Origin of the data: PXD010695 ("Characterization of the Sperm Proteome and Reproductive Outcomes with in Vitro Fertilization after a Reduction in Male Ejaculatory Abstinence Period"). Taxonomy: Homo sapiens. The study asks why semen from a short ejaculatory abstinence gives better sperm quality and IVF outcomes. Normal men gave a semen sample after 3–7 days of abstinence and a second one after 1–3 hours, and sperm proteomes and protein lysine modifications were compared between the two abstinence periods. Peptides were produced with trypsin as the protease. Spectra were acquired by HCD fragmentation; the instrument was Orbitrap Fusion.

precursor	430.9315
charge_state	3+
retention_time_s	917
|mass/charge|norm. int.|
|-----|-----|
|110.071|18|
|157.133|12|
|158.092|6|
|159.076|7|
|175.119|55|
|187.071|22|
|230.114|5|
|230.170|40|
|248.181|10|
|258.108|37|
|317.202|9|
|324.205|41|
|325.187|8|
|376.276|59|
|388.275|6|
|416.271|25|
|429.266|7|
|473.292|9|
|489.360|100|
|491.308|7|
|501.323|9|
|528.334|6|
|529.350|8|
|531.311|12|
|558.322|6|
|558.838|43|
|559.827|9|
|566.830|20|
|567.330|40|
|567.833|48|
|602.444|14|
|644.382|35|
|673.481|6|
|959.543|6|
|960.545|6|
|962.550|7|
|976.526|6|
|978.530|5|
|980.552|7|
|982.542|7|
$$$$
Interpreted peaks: 158.092 is y1-NH3+; 175.119 is y1+; 230.170 is intact tag; 317.202 is b1+; 324.205 is y3++; 388.275 is a2+; 416.271 is b2+; 501.323 is b5++; 529.350 is b3+; 558.838 is b6++; 644.382 is b4+
Best match: [TMT6plex]-SVLDK[TMT6plex]DR [99%]
PTMs: a TMT 6/10/11-plex tag on the N-terminus and a TMT 6/10/11-plex tag on K5
Elemental formula: C50[13C]8H101N13[15N]2O17
Precursor mass error: +1.4 ppm
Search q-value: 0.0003
Order not shown by the fragments: none